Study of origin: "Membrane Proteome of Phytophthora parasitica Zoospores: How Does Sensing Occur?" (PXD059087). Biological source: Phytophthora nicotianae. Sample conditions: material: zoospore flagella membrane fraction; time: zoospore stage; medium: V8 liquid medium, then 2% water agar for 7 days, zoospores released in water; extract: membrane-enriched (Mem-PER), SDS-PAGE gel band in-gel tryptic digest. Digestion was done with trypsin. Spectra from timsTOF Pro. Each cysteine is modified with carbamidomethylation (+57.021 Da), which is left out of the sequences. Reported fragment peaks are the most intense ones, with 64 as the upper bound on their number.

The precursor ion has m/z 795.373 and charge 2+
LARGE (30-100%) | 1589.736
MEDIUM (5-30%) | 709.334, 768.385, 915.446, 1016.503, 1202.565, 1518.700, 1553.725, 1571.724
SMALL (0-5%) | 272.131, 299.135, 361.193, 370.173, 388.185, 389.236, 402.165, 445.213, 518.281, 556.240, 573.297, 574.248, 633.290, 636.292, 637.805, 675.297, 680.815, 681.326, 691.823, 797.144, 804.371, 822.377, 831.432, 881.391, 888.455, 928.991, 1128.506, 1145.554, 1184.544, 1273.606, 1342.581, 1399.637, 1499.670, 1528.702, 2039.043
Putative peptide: ATGSAGETFSYEELK [0.99]
Calculated monoisotopic mass: 1588.7257 Da
Matched intensity: 77%
Precursor neutral mass: 1588.731 Da
Matched peaks:
| m/z | ion |
|---|---|
| 299.135 | b4-H2O |
| 370.173 | b5-H2O |
| 388.185 | b5 |
| 389.236 | y3 |
| 445.213 | b6 |
| 518.281 | y4 |
| 556.240 | b7-H2O |
| 574.248 | b7 |
| 675.297 | b8 |
| 680.815 | y12++ |
| 709.334 | y13++ |
| 768.385 | y6 |
| 804.371 | b9-H2O |
| 822.377 | b9 |
| 915.446 | y7 |
| 1016.503 | y8 |
| 1128.506 | y9-NH3 |
| 1145.554 | y9 |
| 1184.544 | y10-H2O |
| 1202.565 | y10 |
| 1273.606 | y11 |
| 1399.637 | y13-H2O |
| 1518.700 | y14 |
| 1589.736 | prec |